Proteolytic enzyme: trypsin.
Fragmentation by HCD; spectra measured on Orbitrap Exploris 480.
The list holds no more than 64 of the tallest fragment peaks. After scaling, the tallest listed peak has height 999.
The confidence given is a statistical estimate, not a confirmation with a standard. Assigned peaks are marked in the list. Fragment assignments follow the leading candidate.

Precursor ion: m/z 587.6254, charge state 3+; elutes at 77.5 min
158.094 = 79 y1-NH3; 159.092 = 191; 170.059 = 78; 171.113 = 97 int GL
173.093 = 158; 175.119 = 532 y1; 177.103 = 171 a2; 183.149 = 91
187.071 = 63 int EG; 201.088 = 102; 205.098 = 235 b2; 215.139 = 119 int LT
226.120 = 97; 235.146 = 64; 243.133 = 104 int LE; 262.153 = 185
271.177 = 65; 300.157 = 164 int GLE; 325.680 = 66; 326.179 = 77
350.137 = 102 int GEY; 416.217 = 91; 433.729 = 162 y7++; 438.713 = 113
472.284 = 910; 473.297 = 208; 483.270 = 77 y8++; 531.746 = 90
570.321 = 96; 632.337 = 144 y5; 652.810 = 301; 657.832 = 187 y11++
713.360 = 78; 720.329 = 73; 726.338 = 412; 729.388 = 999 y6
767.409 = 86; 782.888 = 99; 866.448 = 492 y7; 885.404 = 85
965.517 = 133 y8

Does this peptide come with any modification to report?
None.

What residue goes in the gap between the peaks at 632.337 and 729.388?
The match is proline (P): gap 97.051, residue mass 97.053.

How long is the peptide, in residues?
The peptide has 15 residues.

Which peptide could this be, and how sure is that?
FGLEGEYVHPNELTR
Reliability: almost certain

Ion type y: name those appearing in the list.
y1, y5, y6, y7, y8 and y11.

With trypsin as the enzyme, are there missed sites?
The peptide contains none.

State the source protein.
Putative glutamate--cysteine ligase 2 (Rmet_3485, Q1LHL9), residues 290 to 304.

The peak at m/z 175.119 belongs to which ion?
The signal at m/z 175.119 corresponds to y1, namely the last residue (R), charge 1+.